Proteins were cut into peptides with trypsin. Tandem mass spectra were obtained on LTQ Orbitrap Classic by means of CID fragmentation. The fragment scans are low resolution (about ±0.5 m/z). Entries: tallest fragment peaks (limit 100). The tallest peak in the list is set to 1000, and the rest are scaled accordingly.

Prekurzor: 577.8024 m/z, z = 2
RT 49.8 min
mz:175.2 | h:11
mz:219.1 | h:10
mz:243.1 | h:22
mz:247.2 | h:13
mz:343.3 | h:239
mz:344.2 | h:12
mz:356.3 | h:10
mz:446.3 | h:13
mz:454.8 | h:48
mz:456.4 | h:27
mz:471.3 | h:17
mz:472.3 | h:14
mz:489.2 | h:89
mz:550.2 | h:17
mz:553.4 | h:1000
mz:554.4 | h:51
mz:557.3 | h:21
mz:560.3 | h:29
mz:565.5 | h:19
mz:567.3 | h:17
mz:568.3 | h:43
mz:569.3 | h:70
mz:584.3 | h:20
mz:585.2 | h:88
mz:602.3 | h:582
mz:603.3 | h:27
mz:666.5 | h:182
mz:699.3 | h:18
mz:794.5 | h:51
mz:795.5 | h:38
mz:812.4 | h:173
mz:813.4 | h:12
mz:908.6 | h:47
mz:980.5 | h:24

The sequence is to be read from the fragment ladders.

For the precursor at m/z 577.8024 in charge state 2+, the neutral mass is 1153.590 Da.

y series, read from the C-terminus, starting from water plus a proton (19.018):
y1 175.2: +156.2 = R
y3 343.3: +168.1 = perhaps A + P (order unknown)
y4 456.4: +113.1 = L/I
y5 553.4: +97.0 = P
y6 666.5: +113.1 = L/I
y7 794.5: +128.0 = K/Q
y8 908.6: +114.1 = N
From the last y ion up to MH+: 246.0 = perhaps D + M, or F + V, or M(+15.99) + V (order unknown)

b ions in order from the N-terminus, measured from a proton (1.007):
b2 247.2: +246.2 = perhaps D + M, or F + V, or M(+15.99) + V (order unknown)
b4 489.2: +242.0 = perhaps E + L/I, or K/Q + N (order unknown)
b5 602.3: +113.1 = L/I
b7 812.4: +210.1 = perhaps L/I + P (order unknown)
b9 980.5: +168.1 = perhaps A + P (order unknown)
Subtracting water and the last b ion from MH+: 156.1 = R

What the steps support is [246.2 Da]N(K/Q)LPL[168.1 Da]R; they leave the rest open. L is written for L/I.

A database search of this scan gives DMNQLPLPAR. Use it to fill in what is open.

DM weighs 246.067, for the gap of 246.2.
PA weighs 168.090, for the gap of 168.1.
Peptide mass: 1153.591 Da (calculated).

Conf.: 0.99
Fragment matches:
ion	m/z
y1 +R	175.2
y3 +PA	343.3
y4 +L	456.4
y5 +P	553.4
y6 +L	666.5
y7 +Q	794.5
y8 +N	908.6
y8 2+	454.8
b2 +DM	247.2
b4 +NQ	489.2
b5 +L	602.3
b7 +PL	812.4
b9 +PA	980.5
b5-H2O	584.3
b5-NH3	585.2
a2	219.1
y5 M+1	554.4
b5 M+1	603.3
b7 M+1	813.4